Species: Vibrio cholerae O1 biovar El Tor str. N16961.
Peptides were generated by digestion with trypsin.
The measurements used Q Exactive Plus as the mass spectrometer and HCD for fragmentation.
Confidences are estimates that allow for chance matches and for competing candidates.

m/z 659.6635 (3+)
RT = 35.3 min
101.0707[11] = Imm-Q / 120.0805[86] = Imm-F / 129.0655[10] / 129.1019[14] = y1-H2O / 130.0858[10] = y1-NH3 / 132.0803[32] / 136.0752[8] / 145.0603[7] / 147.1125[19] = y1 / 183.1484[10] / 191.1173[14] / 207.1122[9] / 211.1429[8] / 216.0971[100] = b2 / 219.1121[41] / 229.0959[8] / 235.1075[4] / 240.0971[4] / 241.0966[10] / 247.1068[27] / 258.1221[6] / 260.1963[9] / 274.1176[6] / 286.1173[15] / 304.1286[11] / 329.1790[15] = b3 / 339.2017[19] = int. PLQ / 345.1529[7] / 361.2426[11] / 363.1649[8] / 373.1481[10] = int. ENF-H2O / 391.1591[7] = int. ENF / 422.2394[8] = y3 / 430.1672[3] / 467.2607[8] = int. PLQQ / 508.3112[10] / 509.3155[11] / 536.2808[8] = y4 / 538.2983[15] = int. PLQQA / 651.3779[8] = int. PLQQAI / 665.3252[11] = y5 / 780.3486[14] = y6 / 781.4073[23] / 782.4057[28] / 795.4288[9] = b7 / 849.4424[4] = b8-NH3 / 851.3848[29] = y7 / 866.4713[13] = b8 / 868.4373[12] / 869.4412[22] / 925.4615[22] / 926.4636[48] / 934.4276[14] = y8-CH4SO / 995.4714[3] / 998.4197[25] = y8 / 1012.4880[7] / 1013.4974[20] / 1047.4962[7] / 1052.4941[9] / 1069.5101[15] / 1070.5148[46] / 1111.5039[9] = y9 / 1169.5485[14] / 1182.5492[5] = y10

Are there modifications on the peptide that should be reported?
Yes. Reportable: oxidation on M10.

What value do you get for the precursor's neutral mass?
Applying (m/z − 1.00728) × 3 yields 1975.969 Da.

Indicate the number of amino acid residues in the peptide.
Length: 17 residues.

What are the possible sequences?
TNIPLQQAIM[+15.9949]ADENFQK (firm, 99%)

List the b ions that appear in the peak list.
b2, b3, b7 and b8.